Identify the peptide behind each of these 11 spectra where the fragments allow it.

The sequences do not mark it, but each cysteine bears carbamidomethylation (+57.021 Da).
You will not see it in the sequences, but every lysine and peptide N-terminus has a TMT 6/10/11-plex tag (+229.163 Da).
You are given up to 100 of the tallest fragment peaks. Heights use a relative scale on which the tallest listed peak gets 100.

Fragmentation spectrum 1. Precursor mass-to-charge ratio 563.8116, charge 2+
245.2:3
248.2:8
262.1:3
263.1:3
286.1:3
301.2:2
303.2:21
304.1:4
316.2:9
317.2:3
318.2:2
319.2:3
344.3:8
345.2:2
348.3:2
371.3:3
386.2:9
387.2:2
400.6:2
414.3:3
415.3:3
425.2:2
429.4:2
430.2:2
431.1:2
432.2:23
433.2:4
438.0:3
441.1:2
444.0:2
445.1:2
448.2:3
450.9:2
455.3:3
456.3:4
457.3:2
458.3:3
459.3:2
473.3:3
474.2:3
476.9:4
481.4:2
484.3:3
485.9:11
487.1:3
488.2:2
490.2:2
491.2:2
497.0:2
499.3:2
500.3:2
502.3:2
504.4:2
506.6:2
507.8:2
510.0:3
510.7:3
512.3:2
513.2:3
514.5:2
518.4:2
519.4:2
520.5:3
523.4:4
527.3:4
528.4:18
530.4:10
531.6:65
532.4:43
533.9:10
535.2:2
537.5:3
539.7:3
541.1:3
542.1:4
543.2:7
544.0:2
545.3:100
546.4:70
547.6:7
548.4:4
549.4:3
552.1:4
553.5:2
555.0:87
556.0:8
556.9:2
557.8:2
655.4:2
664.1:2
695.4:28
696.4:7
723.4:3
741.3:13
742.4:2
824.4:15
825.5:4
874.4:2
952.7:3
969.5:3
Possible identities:
#1 RPPDEQR [less likely, 35%]
Observed mass: 1125.609 Da
Labelled peaks: y2-NH3 (286.1) | y2 (303.2) | b1 (386.2) | b1 M+1 (387.2) | y3 (432.2) | y3 M+1 (433.2) | a2 (455.3) | p-H2O++ (555.0) | b4 (695.4) | b4 M+1 (696.4) | y6-H2O (723.4) | y6 (741.3) | y6 M+1 (742.4) | b5 (824.4) | b5 M+1 (825.5)

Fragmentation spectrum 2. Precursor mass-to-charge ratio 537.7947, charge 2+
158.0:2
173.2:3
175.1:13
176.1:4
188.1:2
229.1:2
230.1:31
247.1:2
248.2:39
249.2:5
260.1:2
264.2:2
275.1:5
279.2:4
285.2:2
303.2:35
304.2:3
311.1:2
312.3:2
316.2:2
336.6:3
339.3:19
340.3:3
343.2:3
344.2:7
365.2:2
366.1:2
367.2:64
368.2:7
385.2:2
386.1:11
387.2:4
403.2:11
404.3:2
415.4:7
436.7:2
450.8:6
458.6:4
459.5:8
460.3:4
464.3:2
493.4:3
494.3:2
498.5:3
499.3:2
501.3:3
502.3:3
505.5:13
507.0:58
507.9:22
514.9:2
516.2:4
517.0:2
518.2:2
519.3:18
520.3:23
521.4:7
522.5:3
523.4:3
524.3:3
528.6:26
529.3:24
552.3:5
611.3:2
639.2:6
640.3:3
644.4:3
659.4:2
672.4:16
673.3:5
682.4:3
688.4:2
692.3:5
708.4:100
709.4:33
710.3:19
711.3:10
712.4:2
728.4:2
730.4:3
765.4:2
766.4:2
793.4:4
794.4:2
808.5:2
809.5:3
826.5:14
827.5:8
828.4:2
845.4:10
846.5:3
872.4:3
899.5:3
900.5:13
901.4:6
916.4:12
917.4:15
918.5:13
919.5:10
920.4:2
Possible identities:
#1 HPAHPMR [less likely, 25%]
Observed mass: 1073.575 Da
Labelled peaks: y1 (175.1) | a1 (339.3) | b1 (367.2) | b1 M+1 (368.2) | y3-NH3 (386.1) | y3-NH3 M+1 (387.2) | y3 (403.2) | y3 M+1 (404.3) | a4 (644.4) | b4 (672.4) | b4 M+1 (673.3) | y6 (708.4) | y6 M+1 (709.4) | b6 (900.5) | b6 M+1 (901.4)

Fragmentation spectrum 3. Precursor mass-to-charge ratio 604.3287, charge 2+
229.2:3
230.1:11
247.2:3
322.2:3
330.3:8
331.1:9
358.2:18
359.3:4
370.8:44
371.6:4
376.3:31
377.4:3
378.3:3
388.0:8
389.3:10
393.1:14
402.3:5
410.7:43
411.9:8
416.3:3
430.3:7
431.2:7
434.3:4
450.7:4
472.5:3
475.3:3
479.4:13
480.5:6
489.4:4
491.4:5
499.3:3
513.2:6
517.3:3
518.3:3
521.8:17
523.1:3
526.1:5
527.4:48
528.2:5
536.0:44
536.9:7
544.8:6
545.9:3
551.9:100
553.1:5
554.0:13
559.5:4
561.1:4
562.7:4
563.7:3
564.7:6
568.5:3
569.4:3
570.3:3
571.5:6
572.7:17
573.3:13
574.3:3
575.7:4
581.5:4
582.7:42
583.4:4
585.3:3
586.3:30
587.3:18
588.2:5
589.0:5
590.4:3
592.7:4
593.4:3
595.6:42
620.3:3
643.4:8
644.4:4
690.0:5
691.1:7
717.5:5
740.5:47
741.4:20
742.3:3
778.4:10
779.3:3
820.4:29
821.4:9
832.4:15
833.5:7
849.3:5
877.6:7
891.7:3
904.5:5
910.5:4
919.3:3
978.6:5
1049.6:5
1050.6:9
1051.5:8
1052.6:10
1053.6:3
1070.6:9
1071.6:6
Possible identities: none found
Observed mass: 1206.643 Da

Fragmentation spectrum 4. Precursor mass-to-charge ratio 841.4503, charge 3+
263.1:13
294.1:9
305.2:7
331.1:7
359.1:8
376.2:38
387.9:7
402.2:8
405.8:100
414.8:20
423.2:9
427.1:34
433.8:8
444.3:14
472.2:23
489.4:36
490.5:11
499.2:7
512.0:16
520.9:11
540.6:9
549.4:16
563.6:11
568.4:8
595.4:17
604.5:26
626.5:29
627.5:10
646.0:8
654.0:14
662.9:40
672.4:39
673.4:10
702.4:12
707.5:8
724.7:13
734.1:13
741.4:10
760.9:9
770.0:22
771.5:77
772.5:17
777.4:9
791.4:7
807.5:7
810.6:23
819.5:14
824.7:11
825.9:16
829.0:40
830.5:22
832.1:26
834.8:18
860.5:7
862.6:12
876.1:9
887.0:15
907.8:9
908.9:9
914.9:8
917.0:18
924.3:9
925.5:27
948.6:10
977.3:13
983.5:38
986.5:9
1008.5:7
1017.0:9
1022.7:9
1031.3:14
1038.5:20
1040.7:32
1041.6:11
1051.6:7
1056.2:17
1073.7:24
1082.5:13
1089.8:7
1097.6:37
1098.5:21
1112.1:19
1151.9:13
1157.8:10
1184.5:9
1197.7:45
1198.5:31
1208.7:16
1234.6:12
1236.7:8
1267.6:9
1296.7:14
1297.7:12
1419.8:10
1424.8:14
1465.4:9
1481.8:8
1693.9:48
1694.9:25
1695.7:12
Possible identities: unidentified
Observed mass: 2521.329 Da

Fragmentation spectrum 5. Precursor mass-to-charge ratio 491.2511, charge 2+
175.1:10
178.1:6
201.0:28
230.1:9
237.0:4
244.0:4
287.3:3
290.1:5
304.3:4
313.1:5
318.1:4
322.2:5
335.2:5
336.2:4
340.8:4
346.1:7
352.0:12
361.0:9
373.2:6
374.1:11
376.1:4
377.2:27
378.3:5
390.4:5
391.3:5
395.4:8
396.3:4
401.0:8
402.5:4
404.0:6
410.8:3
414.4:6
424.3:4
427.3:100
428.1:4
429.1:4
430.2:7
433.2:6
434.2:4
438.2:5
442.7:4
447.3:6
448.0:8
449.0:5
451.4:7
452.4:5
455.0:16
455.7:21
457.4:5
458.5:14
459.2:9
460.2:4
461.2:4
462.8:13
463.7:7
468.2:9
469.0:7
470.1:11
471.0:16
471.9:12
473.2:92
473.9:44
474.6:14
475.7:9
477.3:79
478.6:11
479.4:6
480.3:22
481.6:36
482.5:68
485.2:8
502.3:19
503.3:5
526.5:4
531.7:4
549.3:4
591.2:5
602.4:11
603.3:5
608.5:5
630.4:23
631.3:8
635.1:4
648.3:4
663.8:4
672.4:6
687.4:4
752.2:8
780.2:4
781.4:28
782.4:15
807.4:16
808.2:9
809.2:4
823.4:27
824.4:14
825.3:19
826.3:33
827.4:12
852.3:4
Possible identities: unidentified
Observed mass: 980.488 Da

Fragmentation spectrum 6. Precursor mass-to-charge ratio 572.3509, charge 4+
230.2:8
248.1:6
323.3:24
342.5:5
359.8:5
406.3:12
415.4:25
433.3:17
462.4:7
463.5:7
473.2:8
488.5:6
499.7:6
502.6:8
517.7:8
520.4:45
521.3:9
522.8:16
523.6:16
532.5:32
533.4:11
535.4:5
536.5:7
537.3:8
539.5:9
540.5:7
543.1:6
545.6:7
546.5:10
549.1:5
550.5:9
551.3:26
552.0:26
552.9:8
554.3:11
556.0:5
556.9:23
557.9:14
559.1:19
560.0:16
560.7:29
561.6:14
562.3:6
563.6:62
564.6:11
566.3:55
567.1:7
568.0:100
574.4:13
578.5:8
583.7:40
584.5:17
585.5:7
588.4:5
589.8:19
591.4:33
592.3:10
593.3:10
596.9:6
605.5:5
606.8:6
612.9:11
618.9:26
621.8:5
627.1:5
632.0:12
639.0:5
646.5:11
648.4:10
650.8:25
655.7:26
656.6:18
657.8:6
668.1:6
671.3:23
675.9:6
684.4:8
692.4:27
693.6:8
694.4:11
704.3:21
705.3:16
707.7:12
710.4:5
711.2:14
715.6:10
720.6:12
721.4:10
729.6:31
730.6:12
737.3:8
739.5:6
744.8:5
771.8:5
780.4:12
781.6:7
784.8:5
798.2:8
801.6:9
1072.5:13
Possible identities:
#1 IKEPTLLGFHTASGK [more likely than not, 65%]
Observed mass: 2285.374 Da
Labelled peaks: y2 (433.3) | y3 (520.4) | y3 M+1 (521.3) | b10+++ (532.5) | b11+++ (566.3) | p-H2O++++ (568.0) | y4 (591.4) | y4 M+1 (592.3) | y5 (692.4) | y5 M+1 (693.6) | b9-H2O++ or y12-H2O++ (720.6) | y12++ or b9++ (729.6) | b10++ (798.2) | a3 (801.6)

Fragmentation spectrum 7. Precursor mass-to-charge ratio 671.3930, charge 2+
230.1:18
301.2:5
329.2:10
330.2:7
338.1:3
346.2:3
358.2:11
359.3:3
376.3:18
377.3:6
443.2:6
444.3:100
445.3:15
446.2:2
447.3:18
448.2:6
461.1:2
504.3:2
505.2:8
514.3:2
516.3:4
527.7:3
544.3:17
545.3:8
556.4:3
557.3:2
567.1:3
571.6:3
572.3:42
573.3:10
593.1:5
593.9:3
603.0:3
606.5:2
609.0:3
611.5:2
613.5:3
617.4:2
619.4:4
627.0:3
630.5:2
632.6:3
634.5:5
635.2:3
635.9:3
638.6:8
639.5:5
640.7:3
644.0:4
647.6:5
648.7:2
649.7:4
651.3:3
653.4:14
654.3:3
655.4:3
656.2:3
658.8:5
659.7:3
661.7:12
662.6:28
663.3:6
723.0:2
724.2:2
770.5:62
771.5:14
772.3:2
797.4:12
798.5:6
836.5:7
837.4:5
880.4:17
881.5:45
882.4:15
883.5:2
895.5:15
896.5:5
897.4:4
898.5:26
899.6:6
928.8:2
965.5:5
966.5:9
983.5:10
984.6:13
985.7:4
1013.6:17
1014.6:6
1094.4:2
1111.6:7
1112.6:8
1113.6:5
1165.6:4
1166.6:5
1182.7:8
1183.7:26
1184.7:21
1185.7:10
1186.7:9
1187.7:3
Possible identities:
#1 VDQPPEAK [about even, 60%]
Observed mass: 1340.771 Da
Labelled peaks: a1 (301.2) | b1 (329.2) | y1-H2O (358.2) | y1 (376.3) | y1 M+1 (377.3) | b2 (444.3) | b2 M+1 (445.3) | y2 (447.3) | y2 M+1 (448.2) | a3 (544.3) | b3 (572.3) | b3 M+1 (573.3) | b4-H2O (651.3) | p-H2O++ (662.6) | y5 (770.5) | y5 M+1 (771.5) | y6-H2O (880.4) | y6-NH3 (881.5) | y6-NH3 M+1 (882.4) | b6 (895.5) | b6 M+1 (896.5) | y6 (898.5) | y6 M+1 (899.6) | b7 (966.5) | y7 (1013.6) | y7 M+1 (1014.6)

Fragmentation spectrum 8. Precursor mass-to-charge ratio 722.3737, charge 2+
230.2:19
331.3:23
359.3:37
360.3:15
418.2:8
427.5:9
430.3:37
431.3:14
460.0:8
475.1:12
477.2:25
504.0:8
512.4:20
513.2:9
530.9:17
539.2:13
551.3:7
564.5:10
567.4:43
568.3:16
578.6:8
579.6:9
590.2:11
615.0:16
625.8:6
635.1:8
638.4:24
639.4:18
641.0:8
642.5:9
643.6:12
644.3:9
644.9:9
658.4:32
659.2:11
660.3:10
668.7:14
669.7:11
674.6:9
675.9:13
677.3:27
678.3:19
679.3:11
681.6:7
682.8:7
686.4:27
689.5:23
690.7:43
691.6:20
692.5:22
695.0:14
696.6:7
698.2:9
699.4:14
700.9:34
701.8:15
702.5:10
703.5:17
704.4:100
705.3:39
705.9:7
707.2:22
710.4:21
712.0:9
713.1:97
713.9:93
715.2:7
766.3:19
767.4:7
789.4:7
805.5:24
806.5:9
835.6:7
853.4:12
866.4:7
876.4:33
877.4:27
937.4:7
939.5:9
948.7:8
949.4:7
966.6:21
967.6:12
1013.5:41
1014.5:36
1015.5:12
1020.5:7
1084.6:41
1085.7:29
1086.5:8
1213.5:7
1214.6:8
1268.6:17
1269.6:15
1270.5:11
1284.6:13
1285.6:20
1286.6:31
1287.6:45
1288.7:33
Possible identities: no confident match
Observed mass: 1442.733 Da

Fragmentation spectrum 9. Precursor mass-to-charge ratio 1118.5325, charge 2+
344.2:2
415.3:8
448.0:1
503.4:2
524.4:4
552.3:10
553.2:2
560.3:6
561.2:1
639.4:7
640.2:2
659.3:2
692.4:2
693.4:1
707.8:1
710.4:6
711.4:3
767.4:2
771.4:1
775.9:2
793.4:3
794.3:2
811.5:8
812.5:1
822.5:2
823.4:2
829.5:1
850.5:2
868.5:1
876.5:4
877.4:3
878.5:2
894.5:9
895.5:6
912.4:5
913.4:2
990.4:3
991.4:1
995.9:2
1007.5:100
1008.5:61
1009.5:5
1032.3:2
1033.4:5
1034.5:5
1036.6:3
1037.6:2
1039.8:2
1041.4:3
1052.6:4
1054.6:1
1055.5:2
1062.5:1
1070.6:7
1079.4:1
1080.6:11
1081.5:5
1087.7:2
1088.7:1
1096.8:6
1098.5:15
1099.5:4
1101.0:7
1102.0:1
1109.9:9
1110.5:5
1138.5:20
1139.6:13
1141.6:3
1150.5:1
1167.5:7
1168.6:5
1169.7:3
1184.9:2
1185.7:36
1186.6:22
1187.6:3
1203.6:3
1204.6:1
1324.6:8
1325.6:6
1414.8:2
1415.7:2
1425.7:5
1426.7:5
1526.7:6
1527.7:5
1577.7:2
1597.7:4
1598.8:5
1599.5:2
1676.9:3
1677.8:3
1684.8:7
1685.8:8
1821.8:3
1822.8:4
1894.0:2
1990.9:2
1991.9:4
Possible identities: not identified
Observed mass: 2235.050 Da

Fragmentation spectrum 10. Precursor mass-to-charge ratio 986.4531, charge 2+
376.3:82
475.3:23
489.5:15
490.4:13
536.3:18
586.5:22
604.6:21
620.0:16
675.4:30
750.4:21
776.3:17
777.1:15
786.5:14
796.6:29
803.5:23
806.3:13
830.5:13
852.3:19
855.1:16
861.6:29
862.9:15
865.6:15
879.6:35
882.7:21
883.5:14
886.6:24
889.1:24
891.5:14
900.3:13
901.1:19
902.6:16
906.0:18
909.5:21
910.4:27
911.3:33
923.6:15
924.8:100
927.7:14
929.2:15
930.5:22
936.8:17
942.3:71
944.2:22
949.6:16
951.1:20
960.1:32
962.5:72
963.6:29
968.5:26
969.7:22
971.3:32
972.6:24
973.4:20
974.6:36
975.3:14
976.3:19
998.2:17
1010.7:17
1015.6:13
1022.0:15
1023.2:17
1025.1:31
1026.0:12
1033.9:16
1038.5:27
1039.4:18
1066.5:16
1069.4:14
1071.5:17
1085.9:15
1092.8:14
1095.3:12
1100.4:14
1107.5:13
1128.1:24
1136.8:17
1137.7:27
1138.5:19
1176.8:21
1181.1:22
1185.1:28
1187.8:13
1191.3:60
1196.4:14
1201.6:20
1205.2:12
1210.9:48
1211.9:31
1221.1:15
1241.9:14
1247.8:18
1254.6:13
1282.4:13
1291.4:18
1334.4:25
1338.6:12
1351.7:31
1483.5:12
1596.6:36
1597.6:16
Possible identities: no reliable match
Observed mass: 1970.892 Da

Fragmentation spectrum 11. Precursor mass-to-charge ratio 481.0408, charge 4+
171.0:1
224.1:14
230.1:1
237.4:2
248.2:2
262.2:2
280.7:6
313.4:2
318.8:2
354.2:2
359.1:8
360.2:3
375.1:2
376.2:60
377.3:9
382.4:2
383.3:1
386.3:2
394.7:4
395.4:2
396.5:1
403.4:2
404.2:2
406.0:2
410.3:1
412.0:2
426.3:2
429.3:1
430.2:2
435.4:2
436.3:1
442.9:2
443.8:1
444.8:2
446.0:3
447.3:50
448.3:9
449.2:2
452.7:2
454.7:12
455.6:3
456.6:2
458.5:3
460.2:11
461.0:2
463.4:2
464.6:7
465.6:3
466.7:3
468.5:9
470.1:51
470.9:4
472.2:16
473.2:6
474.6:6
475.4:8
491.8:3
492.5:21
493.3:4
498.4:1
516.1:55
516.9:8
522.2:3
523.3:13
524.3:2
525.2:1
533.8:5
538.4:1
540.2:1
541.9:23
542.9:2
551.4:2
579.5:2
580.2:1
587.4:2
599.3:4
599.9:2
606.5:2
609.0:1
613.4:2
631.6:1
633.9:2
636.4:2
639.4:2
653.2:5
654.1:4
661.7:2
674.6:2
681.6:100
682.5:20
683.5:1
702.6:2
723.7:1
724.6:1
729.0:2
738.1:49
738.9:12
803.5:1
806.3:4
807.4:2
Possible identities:
#1 QHAIHIIDFGLAK [more likely than not, 65%]
Observed mass: 1920.134 Da
Labelled peaks: y2++ (224.1) | y1 (376.2) | y1 M+1 (377.3) | y2 (447.3) | y2 M+1 (448.3) | b10+++ (454.7) | b11+++ (492.5) | b12+++ (516.1) | b10++ (681.6) | b11++ (738.1)

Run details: Sample species: Homo sapiens. enzyme=trypsin. Fragmentation by CID; spectra measured on Orbitrap Fusion. The fragment scans are low resolution (about ±0.5 m/z).